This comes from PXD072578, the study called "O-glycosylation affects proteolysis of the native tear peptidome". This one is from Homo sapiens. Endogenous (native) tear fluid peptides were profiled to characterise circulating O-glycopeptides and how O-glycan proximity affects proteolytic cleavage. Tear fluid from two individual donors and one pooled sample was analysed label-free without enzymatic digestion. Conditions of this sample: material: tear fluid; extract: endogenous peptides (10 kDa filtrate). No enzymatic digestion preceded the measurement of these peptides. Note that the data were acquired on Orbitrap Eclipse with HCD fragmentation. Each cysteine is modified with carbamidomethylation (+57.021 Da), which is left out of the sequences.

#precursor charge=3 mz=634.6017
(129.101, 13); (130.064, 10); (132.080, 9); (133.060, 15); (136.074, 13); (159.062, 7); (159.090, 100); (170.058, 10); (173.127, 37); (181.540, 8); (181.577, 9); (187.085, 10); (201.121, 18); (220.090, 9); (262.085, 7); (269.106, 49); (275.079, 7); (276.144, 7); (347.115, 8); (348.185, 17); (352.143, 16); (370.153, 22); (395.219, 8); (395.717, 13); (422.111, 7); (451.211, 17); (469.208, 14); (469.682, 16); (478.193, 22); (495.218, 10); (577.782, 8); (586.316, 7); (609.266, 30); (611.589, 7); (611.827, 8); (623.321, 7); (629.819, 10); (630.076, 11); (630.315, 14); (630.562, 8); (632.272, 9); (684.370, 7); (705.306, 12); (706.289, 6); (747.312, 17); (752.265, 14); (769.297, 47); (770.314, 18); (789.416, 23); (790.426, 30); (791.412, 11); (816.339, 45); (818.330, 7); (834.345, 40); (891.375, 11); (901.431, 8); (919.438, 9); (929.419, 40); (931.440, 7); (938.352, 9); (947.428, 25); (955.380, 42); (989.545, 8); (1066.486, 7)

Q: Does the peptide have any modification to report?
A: Yes, the peptide has oxidation on M12.

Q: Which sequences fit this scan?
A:
#1 MHTVYDSIWCNM[Oxidation]KSN (near certain)

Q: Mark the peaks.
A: 133.06 = y1; 220.09 = y2; 348.19 = y3; 495.22 = y4; 609.27 = y5; 769.30 = y6; 955.38 = y7; 478.19 = y7(2+); 269.11 = b2; 370.15 = b3; 747.31 = b6; 834.35 = b7; 947.43 = b8; 752.27 = y6-17; 891.38 = y7-64; 938.35 = y7-17; 469.68 = y7-17(2+); 352.14 = b3-18; 451.21 = b4-18; 816.34 = b7-18; 929.42 = b8-18; 919.44 = a8; 173.13 = internal TV-28; 201.12 = internal TV; 262.09 = internal NM[Oxidation]; 275.08 = internal CN; 347.12 = internal WC; 136.07 = Y immonium; 159.09 = W immonium